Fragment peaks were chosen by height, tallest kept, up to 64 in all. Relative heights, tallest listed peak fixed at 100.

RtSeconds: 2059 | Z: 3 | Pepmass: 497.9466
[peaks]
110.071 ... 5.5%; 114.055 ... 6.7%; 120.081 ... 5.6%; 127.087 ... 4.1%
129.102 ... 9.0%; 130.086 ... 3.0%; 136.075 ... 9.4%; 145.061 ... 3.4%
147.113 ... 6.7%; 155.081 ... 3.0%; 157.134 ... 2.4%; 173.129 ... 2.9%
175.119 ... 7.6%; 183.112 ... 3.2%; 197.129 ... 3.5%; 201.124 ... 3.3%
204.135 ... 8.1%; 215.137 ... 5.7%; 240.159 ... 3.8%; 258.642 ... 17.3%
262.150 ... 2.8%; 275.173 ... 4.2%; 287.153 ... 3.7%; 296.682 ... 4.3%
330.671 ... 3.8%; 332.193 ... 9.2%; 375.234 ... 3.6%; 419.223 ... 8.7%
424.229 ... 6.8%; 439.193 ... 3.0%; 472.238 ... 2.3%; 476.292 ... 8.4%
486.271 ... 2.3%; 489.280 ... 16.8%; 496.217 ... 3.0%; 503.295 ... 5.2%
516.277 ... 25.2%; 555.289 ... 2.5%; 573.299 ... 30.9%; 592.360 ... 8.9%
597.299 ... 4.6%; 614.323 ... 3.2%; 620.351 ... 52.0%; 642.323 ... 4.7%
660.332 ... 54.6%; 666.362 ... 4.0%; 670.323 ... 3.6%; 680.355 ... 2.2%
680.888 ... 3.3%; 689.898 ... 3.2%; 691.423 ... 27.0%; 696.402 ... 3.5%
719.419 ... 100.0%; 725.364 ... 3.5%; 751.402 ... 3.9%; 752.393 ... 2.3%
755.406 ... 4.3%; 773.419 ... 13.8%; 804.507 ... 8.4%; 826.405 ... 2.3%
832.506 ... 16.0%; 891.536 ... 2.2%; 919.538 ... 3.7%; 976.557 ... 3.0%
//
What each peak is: {"147.11": "y1", "204.14": "y2", "275.17": "y3", "332.19": "y4", "419.22": "y5", "516.28": "y6", "258.64": "y6++", "573.30": "y7", "287.15": "y7++", "660.33": "y8", "330.67": "y8++", "773.42": "y9", "689.90": "y15++", "114.06": "b1", "424.23": "b4", "620.35": "b6", "719.42": "b7", "832.51": "b8", "919.54": "b9", "976.56": "b10", "129.10": "y1-H2O", "130.09": "y1-NH3", "555.29": "y7-H2O", "642.32": "y8-H2O", "755.41": "y9-H2O", "680.89": "y15-H2O++", "592.36": "a6", "691.42": "a7", "804.51": "a8", "891.54": "a9", "127.09": "int(GP-CO)", "145.06": "int(SG)", "155.08": "int(GP)", "173.13": "int(LS-CO)", "183.11": "int(LS-H2O)", "197.13": "int(PV)", "201.12": "int(LS)"}
ID: [+42.0106]-AGPRPVVLSGPSGAGK, 99%
Modifications: acetylation on the N-terminus; Chemical formula: C65H110N20O20; Calculated monoisotopic mass: 1490.8205 Da; Precursor mass error: -1.7 ppm; Backbone bonds with an ion: 12 of 15; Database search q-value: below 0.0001; From protein: Guanylate kinase (Guk1, Q64520); Position in protein: 2-17; Precursor neutral mass: 1490.818 Da; Order taken from the database: G2-R4, P5-V6

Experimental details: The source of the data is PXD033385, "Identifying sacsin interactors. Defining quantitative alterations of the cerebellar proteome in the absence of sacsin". The study covers Homo sapiens and Mus musculus. Protease used: trypsin. These are HCD spectra.